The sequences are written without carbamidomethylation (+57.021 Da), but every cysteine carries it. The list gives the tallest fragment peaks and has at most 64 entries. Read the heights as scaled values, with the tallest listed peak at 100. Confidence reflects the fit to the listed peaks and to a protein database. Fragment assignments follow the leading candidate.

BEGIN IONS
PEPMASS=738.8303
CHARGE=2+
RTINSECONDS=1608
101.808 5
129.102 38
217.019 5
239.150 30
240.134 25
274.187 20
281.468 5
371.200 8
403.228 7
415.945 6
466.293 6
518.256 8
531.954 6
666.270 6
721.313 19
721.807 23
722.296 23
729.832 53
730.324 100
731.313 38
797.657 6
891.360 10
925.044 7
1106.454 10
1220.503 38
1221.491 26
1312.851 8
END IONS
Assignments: 274.187 y2+; 403.228 y3+; 518.256 y4+; 891.360 y7+; 1106.454 y9+; 1220.503 y10+; 371.200 b3+; 239.150 b2-H2O+; 240.134 b2-NH3+; 729.832 precursor-H2O++; 730.324 precursor-NH3++
Assignment: QKNTNEEDDEVR
How sure: secure
Molecular formula: C57H93N19O27
Theoretical neutral mass: 1475.6488 Da
Explained intensity: 57%
From protein: Double-strand break repair protein MRE11 (MRE11, P49959)
Position in protein: 509-520
Species: Homo sapiens

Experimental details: The sample comes from Homo sapiens. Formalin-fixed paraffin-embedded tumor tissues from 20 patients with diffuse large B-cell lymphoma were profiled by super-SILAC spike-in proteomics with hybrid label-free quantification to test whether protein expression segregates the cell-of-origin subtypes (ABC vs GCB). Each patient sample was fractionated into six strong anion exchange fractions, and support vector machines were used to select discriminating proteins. The protease here was trypsin. Spectra were acquired by HCD fragmentation.